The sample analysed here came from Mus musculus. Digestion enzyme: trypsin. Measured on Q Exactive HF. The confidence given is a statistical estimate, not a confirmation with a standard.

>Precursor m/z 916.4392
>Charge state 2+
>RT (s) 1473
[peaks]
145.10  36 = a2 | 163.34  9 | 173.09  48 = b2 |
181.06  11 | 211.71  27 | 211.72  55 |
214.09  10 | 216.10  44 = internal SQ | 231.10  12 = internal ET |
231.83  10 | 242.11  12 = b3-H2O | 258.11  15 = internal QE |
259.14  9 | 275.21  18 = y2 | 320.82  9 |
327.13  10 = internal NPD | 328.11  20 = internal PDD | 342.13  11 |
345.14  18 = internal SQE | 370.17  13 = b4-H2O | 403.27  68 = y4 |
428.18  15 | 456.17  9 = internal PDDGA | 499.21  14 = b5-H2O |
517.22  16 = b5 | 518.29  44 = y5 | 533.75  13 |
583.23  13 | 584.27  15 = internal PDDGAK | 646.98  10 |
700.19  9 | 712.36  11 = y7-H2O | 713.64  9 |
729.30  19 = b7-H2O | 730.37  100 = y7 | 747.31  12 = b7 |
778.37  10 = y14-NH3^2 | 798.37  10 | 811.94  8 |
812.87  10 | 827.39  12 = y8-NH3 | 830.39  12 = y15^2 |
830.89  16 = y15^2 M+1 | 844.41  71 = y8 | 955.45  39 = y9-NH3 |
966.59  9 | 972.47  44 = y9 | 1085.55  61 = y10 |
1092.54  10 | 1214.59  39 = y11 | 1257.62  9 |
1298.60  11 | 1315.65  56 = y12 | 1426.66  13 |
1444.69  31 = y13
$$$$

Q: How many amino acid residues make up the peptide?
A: It has 17 residues.

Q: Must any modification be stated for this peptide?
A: No.

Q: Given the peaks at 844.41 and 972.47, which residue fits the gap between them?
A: The residue mass of glutamine (Q) is 128.06, which matches the gap of 128.06.

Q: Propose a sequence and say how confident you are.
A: TASQETELQNPDDGAKK, 99%

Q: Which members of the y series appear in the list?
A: y2, y4, y5, y7, y8, y9, y10, y11, y12, y13 and y15.

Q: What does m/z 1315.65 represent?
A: For m/z 1315.65, the assignment is y12: the last 12 residues (TELQNPDDGAKK), charge 1+.